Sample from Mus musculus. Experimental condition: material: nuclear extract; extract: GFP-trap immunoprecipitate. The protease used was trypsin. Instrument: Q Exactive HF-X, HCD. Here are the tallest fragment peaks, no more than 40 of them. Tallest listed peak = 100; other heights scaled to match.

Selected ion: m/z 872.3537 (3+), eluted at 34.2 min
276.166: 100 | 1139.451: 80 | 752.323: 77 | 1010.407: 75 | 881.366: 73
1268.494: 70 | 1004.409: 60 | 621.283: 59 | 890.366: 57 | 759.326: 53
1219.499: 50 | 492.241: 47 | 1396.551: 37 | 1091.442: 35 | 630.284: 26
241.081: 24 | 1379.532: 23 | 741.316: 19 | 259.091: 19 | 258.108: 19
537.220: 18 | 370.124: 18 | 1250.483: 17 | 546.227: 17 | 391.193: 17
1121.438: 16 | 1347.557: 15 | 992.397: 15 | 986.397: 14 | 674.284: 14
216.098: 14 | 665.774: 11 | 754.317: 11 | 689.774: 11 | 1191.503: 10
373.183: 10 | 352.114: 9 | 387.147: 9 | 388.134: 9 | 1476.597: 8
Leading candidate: ESRQEEMNSQQEEEEMETDTR - confident, 99%
Modified residues: none
Chemical formula: C99H159N31O48S2
Precursor mass error: -0.1 ppm
Explained intensity: 98%
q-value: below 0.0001
Source protein: Splicing factor 3B subunit 2 (Sf3b2, Q3UJB0)
Measured neutral mass: 2614.039 Da
Order taken from the database: E1-R3, Q4-E5, T20-R21
Identified fragments: 276.166 [y2], 391.193 [y3], 492.241 [y4], 621.283 [y5], 752.323 [y6], 881.366 [y7], 1010.407 [y8], 1139.451 [y9], 1268.494 [y10], 1396.551 [y11], 373.183 [b3], 630.284 [b5], 759.326 [b6], 890.366 [b7], 1004.409 [b8], 1091.442 [b9], 546.227 [b9(2+)], 1219.499 [b10], 1347.557 [b11], 674.284 [b11(2+)], 1476.597 [b12], 992.397 [y8-18], 1121.438 [y9-18], 1250.483 [y10-18], 1379.532 [y11-17], 689.774 [y11-18(2+)], 741.316 [b6-18], 986.397 [b8-18], 537.220 [b9-18(2+)], 665.774 [b11-17(2+)], 1191.503 [a10], 216.098 [int. SQ], 241.081 [int. EE-18], 258.108 [int. QE], 259.091 [int. EE], 370.124 [int. EEE-18], 388.134 [int. EEE]